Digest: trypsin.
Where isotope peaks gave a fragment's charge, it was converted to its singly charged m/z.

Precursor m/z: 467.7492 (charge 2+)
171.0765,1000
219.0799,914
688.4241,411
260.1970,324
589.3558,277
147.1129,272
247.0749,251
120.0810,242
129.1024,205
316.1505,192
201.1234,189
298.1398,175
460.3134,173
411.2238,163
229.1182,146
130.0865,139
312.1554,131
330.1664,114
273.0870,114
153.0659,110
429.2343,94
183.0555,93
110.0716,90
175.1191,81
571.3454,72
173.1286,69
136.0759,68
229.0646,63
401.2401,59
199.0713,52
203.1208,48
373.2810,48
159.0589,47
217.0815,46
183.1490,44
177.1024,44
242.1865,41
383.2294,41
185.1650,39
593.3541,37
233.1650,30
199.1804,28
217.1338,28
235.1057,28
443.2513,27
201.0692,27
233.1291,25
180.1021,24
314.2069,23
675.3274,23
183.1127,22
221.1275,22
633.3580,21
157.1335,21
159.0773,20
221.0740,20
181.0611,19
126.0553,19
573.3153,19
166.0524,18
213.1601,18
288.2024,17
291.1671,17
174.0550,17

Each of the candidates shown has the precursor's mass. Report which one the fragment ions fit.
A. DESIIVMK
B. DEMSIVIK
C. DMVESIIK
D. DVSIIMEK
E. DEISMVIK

The answer is C. Compare the matched b and y ions: 1 for A, 2 for B, 7 for C, 2 for D and 2 for E.

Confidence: high
Fragment matches:
129.1024	y1-H2O
130.0865	y1-NH3
147.1129	y1
173.1286	int(SI-CO)
183.1127	int(SI-H2O)
199.0713	int(ES-H2O)
201.1234	int(SI)
217.0815	int(ES)
219.0799	a2
229.0646	b2-H2O
229.1182	int(VE)
242.1865	y2-H2O
247.0749	b2
260.1970	y2
298.1398	int(VES-H2O)
312.1554	int(ESI-H2O)
314.2069	int(SII)
316.1505	int(VES)
330.1664	int(ESI)
373.2810	y3
429.2343	int(VESI)
443.2513	int(ESII)
460.3134	y4
571.3454	y5-H2O
589.3558	y5
688.4241	y6